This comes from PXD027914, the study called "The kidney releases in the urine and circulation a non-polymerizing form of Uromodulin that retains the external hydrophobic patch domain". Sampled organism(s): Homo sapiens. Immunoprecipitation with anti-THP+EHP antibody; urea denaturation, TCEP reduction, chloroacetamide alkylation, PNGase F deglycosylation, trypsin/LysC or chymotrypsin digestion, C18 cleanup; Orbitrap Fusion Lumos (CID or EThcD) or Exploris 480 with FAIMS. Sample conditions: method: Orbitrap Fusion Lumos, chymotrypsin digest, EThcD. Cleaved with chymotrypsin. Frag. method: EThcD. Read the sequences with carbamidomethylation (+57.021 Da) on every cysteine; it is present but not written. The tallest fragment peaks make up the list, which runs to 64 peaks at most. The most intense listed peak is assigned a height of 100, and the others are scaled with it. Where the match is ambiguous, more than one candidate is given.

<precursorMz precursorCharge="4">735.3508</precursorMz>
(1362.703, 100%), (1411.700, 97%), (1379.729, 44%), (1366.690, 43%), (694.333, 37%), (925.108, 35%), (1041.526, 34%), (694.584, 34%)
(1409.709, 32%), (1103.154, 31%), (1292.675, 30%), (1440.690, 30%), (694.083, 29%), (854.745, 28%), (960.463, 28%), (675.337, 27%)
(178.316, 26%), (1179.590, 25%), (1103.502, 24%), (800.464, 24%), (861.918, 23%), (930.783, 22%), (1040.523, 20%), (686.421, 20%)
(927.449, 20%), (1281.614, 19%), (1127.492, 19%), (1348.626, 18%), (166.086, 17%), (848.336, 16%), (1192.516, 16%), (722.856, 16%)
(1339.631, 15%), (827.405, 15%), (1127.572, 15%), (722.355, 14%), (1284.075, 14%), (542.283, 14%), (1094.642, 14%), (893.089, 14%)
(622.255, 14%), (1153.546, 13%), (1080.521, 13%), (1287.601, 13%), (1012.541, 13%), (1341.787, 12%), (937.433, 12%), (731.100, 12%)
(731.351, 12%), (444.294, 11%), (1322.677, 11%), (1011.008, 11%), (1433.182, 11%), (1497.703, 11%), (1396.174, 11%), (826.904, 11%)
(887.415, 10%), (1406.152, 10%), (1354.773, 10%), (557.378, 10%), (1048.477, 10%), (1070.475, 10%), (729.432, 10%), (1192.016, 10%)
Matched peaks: 166.086 y1 +F, 826.904 z14++, 1070.475 z18++, 1127.492 z19++ +N, 1192.016 z20++ +E, 1284.075 z22++ +AL, 887.415 b23+++, 925.108 b24+++ +L, 444.294 c4, 557.378 c5 +L, 686.421 c6 +E, 800.464 c7 +N, 1012.541 c9 +DP, 1127.572 c10 +D, 1287.601 c11 +C, 722.355 c12++ +R, 1011.008 c17++, 1281.614 c22++, 854.745 c22+++, 893.089 c23+++ +D, 930.783 c24+++ +L, 1497.703 z13+H, 731.100 p-NH3++++, 722.856 c12++ isotope, 731.351 p-NH3++++ isotope, 827.405 z14++ isotope, 1192.516 z20++ isotope
Peptide matches:
- INKALENDPDCRHVIPMNPNTDDLF - 0.99
Modified residues: only the fixed ones; Theoretical neutral mass: 2937.3749 Da; Error: -0.3 ppm; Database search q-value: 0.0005; Protein: Plastin-3 (PLS3, P13797); Protein positions: 133-157; Taxon: Homo sapiens; Order taken from the database: I1-K3, D8-P9, H13-M17, N18-D22